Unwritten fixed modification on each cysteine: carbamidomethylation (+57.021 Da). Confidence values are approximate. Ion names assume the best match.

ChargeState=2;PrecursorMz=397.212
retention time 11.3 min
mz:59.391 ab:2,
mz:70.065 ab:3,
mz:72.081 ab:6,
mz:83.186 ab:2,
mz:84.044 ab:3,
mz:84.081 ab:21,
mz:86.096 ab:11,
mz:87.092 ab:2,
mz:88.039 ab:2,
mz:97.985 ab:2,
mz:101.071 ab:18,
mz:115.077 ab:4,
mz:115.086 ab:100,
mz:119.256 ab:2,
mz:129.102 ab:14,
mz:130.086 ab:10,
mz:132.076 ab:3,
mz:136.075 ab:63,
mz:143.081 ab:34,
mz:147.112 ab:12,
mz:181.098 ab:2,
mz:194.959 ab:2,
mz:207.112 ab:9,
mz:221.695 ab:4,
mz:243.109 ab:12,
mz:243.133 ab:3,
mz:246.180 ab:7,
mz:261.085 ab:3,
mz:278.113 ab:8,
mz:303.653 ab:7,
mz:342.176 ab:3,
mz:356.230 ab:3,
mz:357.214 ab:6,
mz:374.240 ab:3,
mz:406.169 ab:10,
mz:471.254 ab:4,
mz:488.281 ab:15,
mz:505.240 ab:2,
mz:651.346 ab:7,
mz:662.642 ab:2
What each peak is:
- 147.112: y1
- 246.180: y2
- 374.240: y3
- 488.281: y4
- 651.346: y5
- 143.081: b2
- 129.102: y1-H2O
- 130.086: y1-NH3
- 356.230: y3-H2O
- 357.214: y3-NH3
- 471.254: y4-NH3
- 115.086: a2
- 243.109: int(NQ)
- 278.113: int(YN)
- 342.176: int(NQV)
- 406.169: int(YNQ)
- 505.240: int(YNQV)
- 72.081: immonium V
- 84.044: immonium Q-NH3
- 84.081: immonium K-NH3
- 101.071: immonium Q
- 136.075: immonium Y
Peptide: AAYNQVK
P(correct): 0.99
Elemental formula: C35H56N10O11
Calculated monoisotopic mass: 792.4130 Da
Explained intensity: 85%
Cleavages seen: 5 of 6
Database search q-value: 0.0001
Taxon: Homo sapiens
Observed mass: 792.409 Da

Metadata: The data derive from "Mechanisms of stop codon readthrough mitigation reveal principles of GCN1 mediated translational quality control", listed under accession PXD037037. The study covers Caenorhabditis elegans and Homo sapiens. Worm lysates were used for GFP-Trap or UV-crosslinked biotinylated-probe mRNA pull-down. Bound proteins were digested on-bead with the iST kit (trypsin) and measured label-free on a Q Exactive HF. Protease for the digest: trypsin. The instrument in this experiment was Q Exactive HF; ions were fragmented by HCD.